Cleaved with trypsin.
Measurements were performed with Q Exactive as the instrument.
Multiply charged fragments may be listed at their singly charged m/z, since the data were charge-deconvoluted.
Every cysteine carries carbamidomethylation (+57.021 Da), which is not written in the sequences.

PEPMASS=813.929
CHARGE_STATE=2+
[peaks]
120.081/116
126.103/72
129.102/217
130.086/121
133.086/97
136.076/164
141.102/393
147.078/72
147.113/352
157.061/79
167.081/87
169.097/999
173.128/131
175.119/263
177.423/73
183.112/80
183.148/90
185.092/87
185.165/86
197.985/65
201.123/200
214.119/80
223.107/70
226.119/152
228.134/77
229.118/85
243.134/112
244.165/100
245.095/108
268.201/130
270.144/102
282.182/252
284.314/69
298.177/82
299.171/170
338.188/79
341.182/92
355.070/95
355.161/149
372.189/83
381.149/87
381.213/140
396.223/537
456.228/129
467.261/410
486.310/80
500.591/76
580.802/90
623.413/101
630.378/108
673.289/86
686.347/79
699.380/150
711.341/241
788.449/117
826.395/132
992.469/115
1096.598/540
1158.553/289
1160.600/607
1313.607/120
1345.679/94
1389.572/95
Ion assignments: 147.113 is y1, 630.378 is y6, 788.449 is y8, 1160.600 is y11, 580.802 is y11^2, 1345.679 is y13, 169.097 is b2, 282.182 is b3, 396.223 is b4, 467.261 is b5, 711.341 is b7, 129.102 is y1-H2O, 130.086 is y1-NH3, 1096.598 is y11-CH4SO, 141.102 is a2, 201.123 is int. DI-CO, 228.134 is int. IN, 229.118 is int. DI, 245.095 is int. PM(ox), 299.171 is int. AIN
Assignment: (+26)-AAINAPM(ox)QGTAADIIK (highly likely)
Modified residues: an acetaldehyde adduct on the N-terminus and oxidation on M7 | Calculated monoisotopic mass: 1625.8447 Da | Intensity explained: 55% | Backbone bonds with an ion: 8 of 15 | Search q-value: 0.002 | Observed mass: 1625.843 Da | Order not fixed by the main ion series: A1-A2, P6-M7, G9-T10, A11-I15